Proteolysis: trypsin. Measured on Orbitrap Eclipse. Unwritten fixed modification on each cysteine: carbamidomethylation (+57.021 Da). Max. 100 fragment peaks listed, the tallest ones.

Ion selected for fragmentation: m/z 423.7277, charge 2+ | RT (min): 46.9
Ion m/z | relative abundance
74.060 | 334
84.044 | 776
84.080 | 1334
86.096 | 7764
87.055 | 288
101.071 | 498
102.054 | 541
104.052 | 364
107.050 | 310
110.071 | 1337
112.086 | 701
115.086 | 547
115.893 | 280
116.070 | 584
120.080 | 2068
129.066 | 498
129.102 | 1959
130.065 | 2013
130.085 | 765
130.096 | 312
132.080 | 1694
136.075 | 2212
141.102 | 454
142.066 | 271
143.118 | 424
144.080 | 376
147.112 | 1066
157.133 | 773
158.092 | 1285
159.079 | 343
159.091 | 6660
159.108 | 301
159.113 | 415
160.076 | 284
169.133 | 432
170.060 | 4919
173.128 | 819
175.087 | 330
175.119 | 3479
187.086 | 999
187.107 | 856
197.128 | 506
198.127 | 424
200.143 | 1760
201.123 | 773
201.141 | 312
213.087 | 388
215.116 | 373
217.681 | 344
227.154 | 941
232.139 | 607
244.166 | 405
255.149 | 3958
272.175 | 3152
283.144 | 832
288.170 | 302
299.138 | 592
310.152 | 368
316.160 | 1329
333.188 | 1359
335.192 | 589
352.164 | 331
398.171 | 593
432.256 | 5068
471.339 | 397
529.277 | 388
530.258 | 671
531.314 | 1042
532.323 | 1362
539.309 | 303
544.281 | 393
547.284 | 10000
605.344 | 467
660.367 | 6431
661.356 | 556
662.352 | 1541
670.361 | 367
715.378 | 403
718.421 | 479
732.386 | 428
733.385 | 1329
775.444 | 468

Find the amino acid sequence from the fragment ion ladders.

Precursor m/z 423.7277 at 2+ works out to 845.441 Da neutral mass.

Stepping through the y ions from the C-terminus, beginning from water plus a proton (19.018):
y1 175.119: +156.101 = R
y2 232.139: +57.020 = G
y3 333.188: +101.049 = T
y4 432.256: +99.068 = V
y5 547.284: +115.028 = D
y6 660.367: +113.083 = L/I
Taking the last y ion from MH+ leaves 186.08 = W

The peptide in the match is WLDVTGR, at 845.440 Da by calculation. The masses do not tell L from I, so that choice is not read from the ladders.

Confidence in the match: confident, 99%
Assigned peaks: imm(T) at 74.06, imm(L/I) at 86.10, imm(R-NH3) at 112.09, y1-NH3 at 158.09, imm(W) at 159.09, internal VT-CO at 173.13, y1 at 175.12, internal VT at 201.12, y2-NH3 at 215.12, y2 at 232.14, a2 at 272.18, y3-NH3 at 316.16, y3 at 333.19, y4 at 432.26, y5-H2O at 529.28, y5-NH3 at 530.26, y5 at 547.28, y6 at 660.37